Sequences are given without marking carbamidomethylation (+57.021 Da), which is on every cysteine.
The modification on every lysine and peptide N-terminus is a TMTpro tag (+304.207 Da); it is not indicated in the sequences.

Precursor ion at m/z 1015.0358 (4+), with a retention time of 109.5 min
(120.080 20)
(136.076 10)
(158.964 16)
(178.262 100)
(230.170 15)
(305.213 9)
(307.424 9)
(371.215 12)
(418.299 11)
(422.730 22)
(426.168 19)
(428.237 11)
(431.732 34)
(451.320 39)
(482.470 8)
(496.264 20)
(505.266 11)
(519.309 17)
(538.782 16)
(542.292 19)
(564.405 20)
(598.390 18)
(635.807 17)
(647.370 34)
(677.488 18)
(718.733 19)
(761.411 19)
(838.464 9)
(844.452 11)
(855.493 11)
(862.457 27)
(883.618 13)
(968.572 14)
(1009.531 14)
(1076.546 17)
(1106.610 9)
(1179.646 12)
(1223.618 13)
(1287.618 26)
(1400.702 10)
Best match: DVQNTFYDIVAEFGPMEHTQAVDYVKK
Match confidence: 0.90
Mods: only the fixed ones | Bonds covered: 11 of 26 | Protein's organism: Mus musculus
Labelled peaks:
  451.320 y1
  647.370 b3
  862.457 b5
  1287.618 b8
  120.080 immonium F
  718.733 y13^3
  426.168 internal FYD
  761.411 b4
  519.309 b2
  1009.531 b6
  883.618 y2
  1179.646 y15^2
  844.452 b5-H2O
  1400.702 b9
  136.076 immonium Y
  305.213 tag ion

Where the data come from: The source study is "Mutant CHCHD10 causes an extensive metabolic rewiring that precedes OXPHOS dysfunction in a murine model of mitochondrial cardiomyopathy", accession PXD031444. The sample material stems from Mus musculus. Conditions of this sample: material: heart. enzyme=trypsin. Instrument = Orbitrap Fusion Lumos; fragmentation = HCD.